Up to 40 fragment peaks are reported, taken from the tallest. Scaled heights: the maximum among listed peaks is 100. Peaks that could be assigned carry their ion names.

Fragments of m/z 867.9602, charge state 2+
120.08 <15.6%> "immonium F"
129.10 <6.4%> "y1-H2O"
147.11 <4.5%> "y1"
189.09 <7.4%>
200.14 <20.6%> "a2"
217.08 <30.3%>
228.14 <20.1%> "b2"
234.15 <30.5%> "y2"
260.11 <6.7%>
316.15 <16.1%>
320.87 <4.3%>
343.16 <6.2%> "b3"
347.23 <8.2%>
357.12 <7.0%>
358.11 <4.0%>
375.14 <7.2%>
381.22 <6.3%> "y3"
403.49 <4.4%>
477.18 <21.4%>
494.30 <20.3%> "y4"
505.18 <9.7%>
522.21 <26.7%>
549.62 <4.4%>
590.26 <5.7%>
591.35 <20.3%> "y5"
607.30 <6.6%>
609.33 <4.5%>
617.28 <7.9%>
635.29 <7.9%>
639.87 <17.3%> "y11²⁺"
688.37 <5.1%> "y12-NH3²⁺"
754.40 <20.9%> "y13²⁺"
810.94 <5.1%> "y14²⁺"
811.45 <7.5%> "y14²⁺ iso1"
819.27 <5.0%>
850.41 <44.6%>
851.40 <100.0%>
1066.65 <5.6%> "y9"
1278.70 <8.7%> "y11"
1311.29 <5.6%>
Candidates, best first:
- NIDNPDLAKYPLFSK (99%)
Backbone bonds with an ion: 10 of 14; Taxon: Homo sapiens

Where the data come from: This one is from Homo sapiens. The experiment used HCD for fragmentation.